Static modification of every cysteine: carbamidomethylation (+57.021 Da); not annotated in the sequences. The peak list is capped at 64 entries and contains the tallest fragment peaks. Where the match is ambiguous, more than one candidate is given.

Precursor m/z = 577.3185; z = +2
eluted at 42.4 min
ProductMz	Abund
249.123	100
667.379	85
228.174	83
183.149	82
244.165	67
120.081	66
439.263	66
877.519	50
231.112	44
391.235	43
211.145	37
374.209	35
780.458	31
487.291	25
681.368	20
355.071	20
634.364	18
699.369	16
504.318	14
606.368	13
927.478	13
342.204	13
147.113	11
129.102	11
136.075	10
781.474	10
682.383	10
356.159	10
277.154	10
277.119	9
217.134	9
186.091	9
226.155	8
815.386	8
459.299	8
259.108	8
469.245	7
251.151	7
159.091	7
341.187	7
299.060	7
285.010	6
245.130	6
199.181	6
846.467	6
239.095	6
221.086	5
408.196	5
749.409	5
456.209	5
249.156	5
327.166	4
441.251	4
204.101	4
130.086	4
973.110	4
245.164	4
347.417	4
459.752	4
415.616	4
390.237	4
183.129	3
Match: EFPIYIFPK (99%)
Modifications: none
Formula: C60H84N10O13
Calculated mass: 1152.6219 Da
Precursor error: +0.4 ppm
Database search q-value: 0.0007
From protein: WAP domain-containing protein (LOC111769911, F7BS12)
Taxon: Equus caballus
Cleavage: one end was not made by the enzyme
Peak assignments:
ion	m/z
a2	249.123
y5	667.379
int PI-CO	183.149
y2	244.165
F immonium	120.081
y7(2+)	439.263
y7	877.519
y3	391.235
int PI	211.145
y3-NH3	374.209
y6	780.458
y4-NH3	487.291
int PIYIF	634.364
y4	504.318
y1	147.113
y1-H2O	129.102
Y immonium	136.075
b3-H2O	356.159
int IY	277.154
b2	277.119
int FP-CO	217.134
y2-H2O	226.155
b2-H2O	259.108
b4-H2O	469.245
int FP	245.130
y1-NH3	130.086
int IYI	390.237

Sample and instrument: Sample species: Equus caballus. Experimental condition: material: seminal plasma. The sample was digested using trypsin. Instrument used: Q Exactive HF. Fragmentation used: HCD.